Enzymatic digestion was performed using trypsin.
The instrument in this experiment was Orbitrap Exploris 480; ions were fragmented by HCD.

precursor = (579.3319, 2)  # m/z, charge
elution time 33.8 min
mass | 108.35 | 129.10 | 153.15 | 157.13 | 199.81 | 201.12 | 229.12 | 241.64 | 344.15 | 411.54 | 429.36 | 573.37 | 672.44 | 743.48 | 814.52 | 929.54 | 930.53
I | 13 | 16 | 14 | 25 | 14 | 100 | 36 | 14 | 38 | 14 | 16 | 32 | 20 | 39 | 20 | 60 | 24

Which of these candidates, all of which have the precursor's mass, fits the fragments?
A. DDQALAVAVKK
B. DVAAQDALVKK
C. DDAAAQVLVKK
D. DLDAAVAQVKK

D; DLDAAVAQVKK. The matched b and y ions number 0 for A, 0 for B, 0 for C and 7 for D.

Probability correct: 99%
Annotated peaks:
| m/z | ion |
|---|---|
| 129.10 | y1-H2O |
| 201.12 | a2 |
| 229.12 | b2 |
| 344.15 | b3 |
| 573.37 | y5 |
| 672.44 | y6 |
| 743.48 | y7 |
| 814.52 | y8 |
| 929.54 | y9 |